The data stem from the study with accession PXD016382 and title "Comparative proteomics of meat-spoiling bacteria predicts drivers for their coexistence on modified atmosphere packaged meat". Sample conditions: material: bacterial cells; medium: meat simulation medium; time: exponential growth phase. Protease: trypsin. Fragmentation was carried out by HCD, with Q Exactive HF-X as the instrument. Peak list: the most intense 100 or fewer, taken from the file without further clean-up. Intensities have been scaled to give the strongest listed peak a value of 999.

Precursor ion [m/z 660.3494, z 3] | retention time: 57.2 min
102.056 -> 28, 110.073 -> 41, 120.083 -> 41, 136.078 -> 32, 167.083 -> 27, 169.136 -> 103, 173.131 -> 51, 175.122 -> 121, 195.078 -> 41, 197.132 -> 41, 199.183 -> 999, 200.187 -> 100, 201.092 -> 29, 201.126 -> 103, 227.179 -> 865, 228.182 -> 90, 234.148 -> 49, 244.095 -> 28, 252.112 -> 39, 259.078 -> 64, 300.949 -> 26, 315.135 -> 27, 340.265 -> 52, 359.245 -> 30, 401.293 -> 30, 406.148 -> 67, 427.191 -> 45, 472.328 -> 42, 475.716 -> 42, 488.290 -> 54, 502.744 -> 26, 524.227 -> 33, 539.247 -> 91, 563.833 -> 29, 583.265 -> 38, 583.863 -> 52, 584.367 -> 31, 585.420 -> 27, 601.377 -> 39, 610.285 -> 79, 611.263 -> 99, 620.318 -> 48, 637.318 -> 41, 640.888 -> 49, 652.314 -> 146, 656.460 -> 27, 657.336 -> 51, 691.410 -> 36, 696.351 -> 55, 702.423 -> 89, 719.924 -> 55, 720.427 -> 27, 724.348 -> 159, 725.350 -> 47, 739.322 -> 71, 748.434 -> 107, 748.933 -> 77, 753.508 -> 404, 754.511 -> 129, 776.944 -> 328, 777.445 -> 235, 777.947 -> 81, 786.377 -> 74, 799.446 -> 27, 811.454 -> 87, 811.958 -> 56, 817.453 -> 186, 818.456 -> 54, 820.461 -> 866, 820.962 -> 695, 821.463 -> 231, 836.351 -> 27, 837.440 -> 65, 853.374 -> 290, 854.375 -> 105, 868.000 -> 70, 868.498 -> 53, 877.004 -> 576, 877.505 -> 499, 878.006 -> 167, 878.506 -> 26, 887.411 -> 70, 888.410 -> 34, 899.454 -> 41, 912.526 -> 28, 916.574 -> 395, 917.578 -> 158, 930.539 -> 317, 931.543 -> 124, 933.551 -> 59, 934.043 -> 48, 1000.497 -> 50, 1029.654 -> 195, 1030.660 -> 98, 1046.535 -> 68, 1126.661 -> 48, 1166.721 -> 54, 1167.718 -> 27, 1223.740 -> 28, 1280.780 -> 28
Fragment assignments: 102.056 immonium E, 110.073 immonium H, 175.122 y1, 252.112 b2, 359.245 y3, 427.191 b8^2, 475.716 b9^2, 488.290 y4, 539.247 b5, 563.833 y10^2, 601.377 y5, 610.285 b6, 702.423 y6, 739.322 b7, 799.446 y7-18, 817.453 y7, 818.456 y7+i, 836.351 b8-17, 853.374 b8, 854.375 b8+i, 912.526 y8-18, 930.539 y8, 931.543 y8+i, 1126.661 y10
Top candidate: HNMGVAENPVLDTLELAR - 99%
PTMs: none | Elemental formula: C84H139N25O28S | Bond coverage: 13 of 17 | Organism: Brochothrix thermosphacta | Observed mass: 1978.026 Da